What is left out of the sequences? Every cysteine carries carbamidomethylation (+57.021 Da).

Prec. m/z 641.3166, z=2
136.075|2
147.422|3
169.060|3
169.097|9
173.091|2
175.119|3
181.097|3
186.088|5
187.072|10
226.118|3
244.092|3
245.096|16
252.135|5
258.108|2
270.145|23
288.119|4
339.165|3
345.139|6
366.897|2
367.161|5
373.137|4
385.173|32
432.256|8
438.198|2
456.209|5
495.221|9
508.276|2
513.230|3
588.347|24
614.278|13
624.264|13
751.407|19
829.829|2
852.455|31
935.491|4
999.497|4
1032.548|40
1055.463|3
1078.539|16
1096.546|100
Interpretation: ANPM[Oxidation]TYGVSGLR (99%)
Elemental formula: C54H88N16O18S; Backbone bonds with an ion: 7 of 11; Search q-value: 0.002; Measured neutral mass: 1280.619 Da
Assignments:
ion	m/z
immonium Y	136.075
b2-NH3	169.060
y1	175.119
b2	186.088
int. PM[Oxidation]	245.096
y4	432.256
y6	588.347
y7	751.407
y8	852.455
y9-CH4SO	935.491
y9	999.497
y10-CH4SO	1032.548
y10-H2O	1078.539
y10	1096.546

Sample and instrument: Organisms in this study: Spodoptera frugiperda and Trichoplusia ni. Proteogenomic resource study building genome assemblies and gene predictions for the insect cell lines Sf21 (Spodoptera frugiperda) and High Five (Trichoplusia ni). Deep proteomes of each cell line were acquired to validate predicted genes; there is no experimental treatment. Conditions of this sample: strain: High Five; material: cells; extract: tryptic peptides, high pH reversed-phase prefractionated; method: MaxQuant Andromeda peak list, HCD FTMS. The digest was prepared with trypsin. Note that fragments of known charge are reported as if singly charged.